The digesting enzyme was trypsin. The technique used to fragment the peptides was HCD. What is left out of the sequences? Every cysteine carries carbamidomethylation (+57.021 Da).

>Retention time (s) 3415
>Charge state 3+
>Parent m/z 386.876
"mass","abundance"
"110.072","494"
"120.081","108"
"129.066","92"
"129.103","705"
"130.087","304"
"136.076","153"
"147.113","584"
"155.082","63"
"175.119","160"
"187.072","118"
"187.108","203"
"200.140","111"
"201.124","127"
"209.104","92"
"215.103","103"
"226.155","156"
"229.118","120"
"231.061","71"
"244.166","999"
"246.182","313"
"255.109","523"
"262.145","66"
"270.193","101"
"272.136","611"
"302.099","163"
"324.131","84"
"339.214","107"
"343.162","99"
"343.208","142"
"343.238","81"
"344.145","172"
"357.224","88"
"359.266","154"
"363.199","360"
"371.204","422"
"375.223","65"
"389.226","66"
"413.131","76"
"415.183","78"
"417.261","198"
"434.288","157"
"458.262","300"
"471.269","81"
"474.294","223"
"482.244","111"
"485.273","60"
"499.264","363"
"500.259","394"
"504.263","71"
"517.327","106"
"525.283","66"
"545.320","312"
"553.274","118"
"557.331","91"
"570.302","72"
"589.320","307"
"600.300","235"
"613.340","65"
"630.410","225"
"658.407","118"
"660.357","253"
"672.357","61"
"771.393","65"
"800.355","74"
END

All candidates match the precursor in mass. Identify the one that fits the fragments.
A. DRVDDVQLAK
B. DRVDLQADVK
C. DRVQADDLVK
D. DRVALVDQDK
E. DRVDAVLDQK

Answer: C, DRVQADDLVK. Matched b and y ion counts: 3 for A, 4 for B, 11 for C, 4 for D and 3 for E.

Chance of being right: 99%
What each peak is:
129.103 → y1-H2O
130.087 → y1-NH3
147.113 → y1
246.182 → y2
255.109 → b2-NH3
272.136 → b2
302.099 → int. ADD
343.208 → a3
344.145 → int. DDL
359.266 → y3
371.204 → b3
415.183 → int. ADDL
471.269 → a4
474.294 → y4
499.264 → b4
553.274 → b5-NH3
570.302 → b5
589.320 → y5
660.357 → y6
771.393 → y7-NH3
800.355 → b7
Looks chimeric with: RIFQIHTSR (3+, m/z 386.56): y1 175.119, b2 270.193, y3 363.199, b3 417.261, y4 500.259, b4 545.320, y5 613.340, b5 658.407